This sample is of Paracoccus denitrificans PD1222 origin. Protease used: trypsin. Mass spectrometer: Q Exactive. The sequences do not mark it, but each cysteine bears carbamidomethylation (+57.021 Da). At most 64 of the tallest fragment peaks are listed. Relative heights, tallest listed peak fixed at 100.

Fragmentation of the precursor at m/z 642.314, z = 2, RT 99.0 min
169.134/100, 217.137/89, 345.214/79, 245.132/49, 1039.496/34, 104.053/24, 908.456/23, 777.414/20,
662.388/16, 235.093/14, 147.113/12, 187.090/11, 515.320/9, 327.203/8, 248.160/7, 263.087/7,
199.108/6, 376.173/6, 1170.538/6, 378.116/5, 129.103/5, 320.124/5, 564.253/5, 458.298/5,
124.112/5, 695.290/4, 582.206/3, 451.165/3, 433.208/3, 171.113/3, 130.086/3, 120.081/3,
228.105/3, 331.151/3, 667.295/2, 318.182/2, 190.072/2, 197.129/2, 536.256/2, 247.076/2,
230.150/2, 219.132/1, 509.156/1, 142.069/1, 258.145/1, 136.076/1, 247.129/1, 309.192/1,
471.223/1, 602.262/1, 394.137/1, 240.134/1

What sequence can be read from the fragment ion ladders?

The neutral mass is 1282.613 Da for the 2+ precursor at m/z 642.314.

Starting from water plus a proton (19.018), the y series reads from the C-terminus:
y1 147.113: +128.095 = K
y2 248.160: +101.047 = T
y3 345.214: +97.054 = P
y4 458.298: +113.084 = L/I
y5 515.320: +57.022 = G
y6 662.388: +147.068 = F
y7 777.414: +115.026 = D
y8 908.456: +131.042 = M
y9 1039.496: +131.040 = M
y10 1170.538: +131.042 = M
From the final y ion to the full peptide (MH+): 113.08 = L/I

b ladder, starting at 1.007 for a proton, read from the N-terminus:
b2 245.132: +244.125 = a gap (could be F + P, or L/I + M, in either order)
b3 376.173: +131.041 = M

The match is LMMMDFGLPTK (calculated mass 1282.612 Da). The mass differences alone cannot distinguish L from I.

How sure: 99%
Assignments:
| m/z | ion |
|---|---|
| 104.053 | immonium M |
| 120.081 | immonium F |
| 129.103 | y1-H2O |
| 130.086 | y1-NH3 |
| 147.113 | y1 |
| 171.113 | int GL |
| 199.108 | int PT |
| 217.137 | a2 |
| 230.150 | y2-H2O |
| 235.093 | int MM-CO |
| 245.132 | b2 |
| 247.076 | int MD |
| 248.160 | y2 |
| 263.087 | int MM |
| 318.182 | int FGL |
| 320.124 | int DFG |
| 327.203 | y3-H2O |
| 345.214 | y3 |
| 376.173 | b3 |
| 378.116 | int MMD |
| 433.208 | int DFGL |
| 451.165 | int MDFG |
| 458.298 | y4 |
| 509.156 | int MMMD |
| 515.320 | y5 |
| 662.388 | y6 |
| 777.414 | y7 |
| 908.456 | y8 |
| 1039.496 | y9 |
| 1170.538 | y10 |